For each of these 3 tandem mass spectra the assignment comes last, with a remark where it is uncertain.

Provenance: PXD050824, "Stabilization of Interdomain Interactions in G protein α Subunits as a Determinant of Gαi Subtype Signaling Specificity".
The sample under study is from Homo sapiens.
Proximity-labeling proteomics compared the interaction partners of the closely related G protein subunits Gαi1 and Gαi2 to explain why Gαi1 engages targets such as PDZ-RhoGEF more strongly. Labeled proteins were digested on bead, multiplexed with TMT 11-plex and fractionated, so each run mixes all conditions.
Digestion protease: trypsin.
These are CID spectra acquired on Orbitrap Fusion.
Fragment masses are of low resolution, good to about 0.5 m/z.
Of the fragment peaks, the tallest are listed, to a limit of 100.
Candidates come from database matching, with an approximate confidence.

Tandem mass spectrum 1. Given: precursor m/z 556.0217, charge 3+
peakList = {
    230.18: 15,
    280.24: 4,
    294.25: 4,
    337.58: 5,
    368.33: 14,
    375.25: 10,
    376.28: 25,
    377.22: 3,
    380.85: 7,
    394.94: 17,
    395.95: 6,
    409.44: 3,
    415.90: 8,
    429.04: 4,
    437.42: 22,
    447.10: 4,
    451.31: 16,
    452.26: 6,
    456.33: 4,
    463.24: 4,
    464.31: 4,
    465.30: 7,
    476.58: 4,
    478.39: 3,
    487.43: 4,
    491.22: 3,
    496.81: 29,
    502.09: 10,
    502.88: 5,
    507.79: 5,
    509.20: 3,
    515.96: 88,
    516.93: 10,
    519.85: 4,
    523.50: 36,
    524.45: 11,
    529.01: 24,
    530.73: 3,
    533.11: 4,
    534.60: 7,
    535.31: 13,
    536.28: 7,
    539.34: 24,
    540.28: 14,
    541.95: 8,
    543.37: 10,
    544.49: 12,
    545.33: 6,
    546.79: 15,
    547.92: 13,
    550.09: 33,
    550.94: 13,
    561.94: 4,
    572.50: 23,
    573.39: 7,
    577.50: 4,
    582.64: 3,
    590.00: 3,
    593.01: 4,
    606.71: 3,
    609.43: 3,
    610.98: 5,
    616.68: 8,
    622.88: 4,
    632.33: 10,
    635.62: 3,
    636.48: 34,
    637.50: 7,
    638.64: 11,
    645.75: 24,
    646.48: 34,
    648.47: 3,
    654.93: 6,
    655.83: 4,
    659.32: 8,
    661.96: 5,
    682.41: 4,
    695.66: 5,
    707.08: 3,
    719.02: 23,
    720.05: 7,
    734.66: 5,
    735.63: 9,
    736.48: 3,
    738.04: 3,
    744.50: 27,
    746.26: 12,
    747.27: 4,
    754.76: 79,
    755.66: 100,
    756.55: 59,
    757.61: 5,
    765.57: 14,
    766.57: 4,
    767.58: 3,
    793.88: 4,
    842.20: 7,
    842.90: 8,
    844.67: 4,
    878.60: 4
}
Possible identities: {"(+229.16)-K(+229.16)SNLELFK(+229.16)": "99%"}
Monoisotopic mass: 1665.0434 Da
Precursor mass error: -0.1 ppm
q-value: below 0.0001
Order not fixed by the main ion series: K1-S2
Matched peaks: 515.96 b5 2+ | 523.50 y2 | 636.48 y3 | 550.09 prec-H2O 3+ | 496.81 y6 2+ | 376.28 y1 | 572.50 b6 2+ | 394.94 b3 2+ | 451.31 b4 2+ | 765.57 y4 | 524.45 y2 iso1 | 637.50 y3 iso1 | 766.57 y4 iso1 | 878.60 y5 | 377.22 y1 iso1

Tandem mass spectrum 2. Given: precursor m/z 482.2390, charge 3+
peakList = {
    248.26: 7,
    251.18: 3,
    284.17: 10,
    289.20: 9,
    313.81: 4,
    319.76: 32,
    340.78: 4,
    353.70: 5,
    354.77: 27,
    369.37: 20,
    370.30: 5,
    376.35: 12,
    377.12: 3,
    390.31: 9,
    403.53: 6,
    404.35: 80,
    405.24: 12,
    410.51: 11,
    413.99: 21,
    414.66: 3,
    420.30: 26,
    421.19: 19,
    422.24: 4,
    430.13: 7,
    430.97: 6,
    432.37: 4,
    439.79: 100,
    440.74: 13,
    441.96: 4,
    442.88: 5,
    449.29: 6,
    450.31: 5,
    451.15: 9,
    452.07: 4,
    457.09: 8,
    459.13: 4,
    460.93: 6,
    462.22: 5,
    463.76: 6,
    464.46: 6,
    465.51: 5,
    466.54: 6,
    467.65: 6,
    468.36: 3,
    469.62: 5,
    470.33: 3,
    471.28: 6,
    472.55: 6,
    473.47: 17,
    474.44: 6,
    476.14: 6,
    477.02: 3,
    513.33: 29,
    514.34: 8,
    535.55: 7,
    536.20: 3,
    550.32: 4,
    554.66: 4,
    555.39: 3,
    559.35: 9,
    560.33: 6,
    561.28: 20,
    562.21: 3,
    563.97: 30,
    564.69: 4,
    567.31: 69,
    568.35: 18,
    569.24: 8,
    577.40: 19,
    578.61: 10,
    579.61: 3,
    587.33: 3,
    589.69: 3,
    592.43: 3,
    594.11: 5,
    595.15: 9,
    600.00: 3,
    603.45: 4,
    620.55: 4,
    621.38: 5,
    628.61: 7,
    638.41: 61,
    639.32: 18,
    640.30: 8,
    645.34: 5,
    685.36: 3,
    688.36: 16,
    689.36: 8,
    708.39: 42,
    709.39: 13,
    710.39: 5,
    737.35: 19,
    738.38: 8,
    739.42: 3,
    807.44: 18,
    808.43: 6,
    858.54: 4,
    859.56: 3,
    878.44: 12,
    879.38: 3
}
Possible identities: {"(+229.16)-NC(+57.02)GFVAFMNR": "99%"}
Monoisotopic mass: 1443.6954 Da
Precursor mass error: -0.2 ppm
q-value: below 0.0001
Order not fixed by the main ion series: N1-G3, N9-R10
Matched peaks: 439.79 b6 2+ | 404.35 b5 2+ | 567.31 y4 | 638.41 y5 | 708.39 b4 | 319.76 y5 2+ | 513.33 b7 2+ | 420.30 y3 | 369.37 y6 2+ | 561.28 b3 | 737.35 y6 | 807.44 b5 | 568.35 y4 iso1 | 639.32 y5 iso1 | 709.39 b4 iso1 | 878.44 b6 | 284.17 y4 2+ | 289.20 y2 | 738.38 y6 iso1 | 808.43 b5 iso1 | 562.21 b3 iso1 | 879.38 b6 iso1

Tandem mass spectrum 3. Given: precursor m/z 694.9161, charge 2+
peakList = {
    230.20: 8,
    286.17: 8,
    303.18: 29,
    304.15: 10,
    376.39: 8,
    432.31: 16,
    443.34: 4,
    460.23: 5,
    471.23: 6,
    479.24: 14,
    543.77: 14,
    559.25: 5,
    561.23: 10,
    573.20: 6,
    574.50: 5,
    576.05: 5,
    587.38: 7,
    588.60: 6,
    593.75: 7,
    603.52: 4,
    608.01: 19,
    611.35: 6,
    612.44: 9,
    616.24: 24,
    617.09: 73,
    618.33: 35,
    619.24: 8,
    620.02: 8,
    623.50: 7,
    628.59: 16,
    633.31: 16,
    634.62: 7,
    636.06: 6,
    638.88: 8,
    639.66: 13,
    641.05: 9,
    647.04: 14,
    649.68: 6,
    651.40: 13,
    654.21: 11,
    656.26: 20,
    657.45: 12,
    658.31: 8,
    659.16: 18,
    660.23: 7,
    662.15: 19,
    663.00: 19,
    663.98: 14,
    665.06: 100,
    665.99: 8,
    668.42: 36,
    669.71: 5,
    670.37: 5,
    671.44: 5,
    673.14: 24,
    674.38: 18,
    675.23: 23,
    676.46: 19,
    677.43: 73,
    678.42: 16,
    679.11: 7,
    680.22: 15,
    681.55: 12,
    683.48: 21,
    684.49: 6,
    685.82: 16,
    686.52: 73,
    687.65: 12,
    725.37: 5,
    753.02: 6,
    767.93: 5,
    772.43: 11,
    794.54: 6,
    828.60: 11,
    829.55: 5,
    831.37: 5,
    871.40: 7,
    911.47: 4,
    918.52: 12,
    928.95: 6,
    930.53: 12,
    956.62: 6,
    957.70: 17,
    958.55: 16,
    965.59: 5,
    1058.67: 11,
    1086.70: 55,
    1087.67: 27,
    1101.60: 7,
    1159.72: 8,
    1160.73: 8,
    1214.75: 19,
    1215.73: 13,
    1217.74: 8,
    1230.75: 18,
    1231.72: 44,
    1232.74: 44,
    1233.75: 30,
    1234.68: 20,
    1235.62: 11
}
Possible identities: {"(+229.16)-K(+229.16)QLEEQR": "65%", "(+229.16)-GALK(+229.16)EEQR": "10%", "something else": "25%"}
Different peptides fit this precursor.
Matched peaks for the first candidate: 1086.70 b5 | 303.18 y2 | 1087.67 b5 iso1 | 1214.75 b6 | 957.70 b4 | 432.31 y3 | 685.82 prec-H2O 2+ | 1215.73 b6 iso1 | 828.60 b3 | 561.23 y4 | 286.17 y2-NH3 | 587.38 b1 | 829.55 b3 iso1